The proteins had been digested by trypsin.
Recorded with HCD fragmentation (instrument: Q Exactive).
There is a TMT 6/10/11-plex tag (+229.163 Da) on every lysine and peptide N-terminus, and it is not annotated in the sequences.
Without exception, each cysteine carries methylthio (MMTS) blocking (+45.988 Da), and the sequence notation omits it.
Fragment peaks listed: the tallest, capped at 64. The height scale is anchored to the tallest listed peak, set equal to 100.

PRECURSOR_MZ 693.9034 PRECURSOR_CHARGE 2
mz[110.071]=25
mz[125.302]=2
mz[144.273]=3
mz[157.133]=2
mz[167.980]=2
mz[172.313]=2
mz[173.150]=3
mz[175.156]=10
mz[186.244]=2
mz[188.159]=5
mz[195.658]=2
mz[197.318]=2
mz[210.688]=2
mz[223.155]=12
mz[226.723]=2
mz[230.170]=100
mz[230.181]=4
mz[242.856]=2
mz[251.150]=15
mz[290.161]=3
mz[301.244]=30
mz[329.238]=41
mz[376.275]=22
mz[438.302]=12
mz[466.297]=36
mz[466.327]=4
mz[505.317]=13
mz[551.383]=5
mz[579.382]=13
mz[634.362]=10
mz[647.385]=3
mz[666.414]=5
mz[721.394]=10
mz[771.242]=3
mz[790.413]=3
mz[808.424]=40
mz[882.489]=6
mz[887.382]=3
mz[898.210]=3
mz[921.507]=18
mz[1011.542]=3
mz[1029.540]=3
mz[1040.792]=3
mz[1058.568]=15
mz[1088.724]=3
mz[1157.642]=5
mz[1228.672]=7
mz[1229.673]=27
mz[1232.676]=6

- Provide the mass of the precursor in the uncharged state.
  1385.792 Da; that is (m/z − 1.00728) times 2.

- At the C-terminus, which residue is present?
  Lysine (K)

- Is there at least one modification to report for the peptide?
  No, none to report.

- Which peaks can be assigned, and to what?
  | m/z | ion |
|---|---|
| 376.28 | y1 +K |
| 505.32 | y2 +E |
| 634.36 | y3 +E |
| 721.39 | y4 +S |
| 808.42 | y5 +S |
| 921.51 | y6 +L |
| 1058.57 | y7 +H |
| 329.24 | b1 +V |
| 466.30 | b2 +H |
| 579.38 | b3 +L |
| 666.41 | b4 +S |
| 882.49 | b6 +SE |
| 790.41 | y5-18 |
| 301.24 | a1 |
| 438.30 | a2 |
| 551.38 | a3 |
| 223.16 | internal-HL-28 |
| 251.15 | internal-HL |
| 110.07 | H immonium |
| 230.17 | whole tag |

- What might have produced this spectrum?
  VHLSSEEK (confidence 99%)